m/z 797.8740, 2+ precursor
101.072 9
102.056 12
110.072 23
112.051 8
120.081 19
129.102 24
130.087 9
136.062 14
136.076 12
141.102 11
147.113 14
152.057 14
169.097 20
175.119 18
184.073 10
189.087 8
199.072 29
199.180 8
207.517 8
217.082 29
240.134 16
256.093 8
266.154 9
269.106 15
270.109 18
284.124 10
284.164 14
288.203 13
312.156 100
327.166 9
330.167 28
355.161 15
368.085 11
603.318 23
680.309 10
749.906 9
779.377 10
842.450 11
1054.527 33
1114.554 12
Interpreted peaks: {"y1 +K": 147.113, "y5": 603.318, "b2 +DT": 217.082, "b3 +L": 330.167, "y1-H2O": 129.102, "y1-NH3": 130.087, "y8-H3PO4": 842.450, "y10-H3PO4": 1054.527, "b2-H2O": 199.072, "b3-H2O": 312.156, "a2": 189.087, "int. PDG": 270.109, "Imm-E": 102.056}
Candidate: DTLIPDGLS[Phospho]PMVEK, probability 90%
Modified residues: phosphorylation on S9
Molecular formula: C66H112N15O26PS
Calculated monoisotopic mass: 1593.7361 Da
Mass error: -1.7 ppm
Share of listed intensity explained: 50%
Bonds covered: 4 of 13
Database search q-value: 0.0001
Source protein: Uncharacterized protein (NCU08870, Q1K6K9)
Location: 30-43
Order taken from the database: D1-T2, I4-S9, P10-E13

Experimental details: organism=Neurospora crassa. The sample: strain: FGSC 2489; genotype: wild type; medium: Vogel's salts, pre-grown on 2% sucrose; treatment: cellobiose; dose: 0.5%; time: 2 minute; extract: IMAC phosphopeptide enrichment. enzyme=trypsin. The experiment used Q Exactive as its mass spectrometer.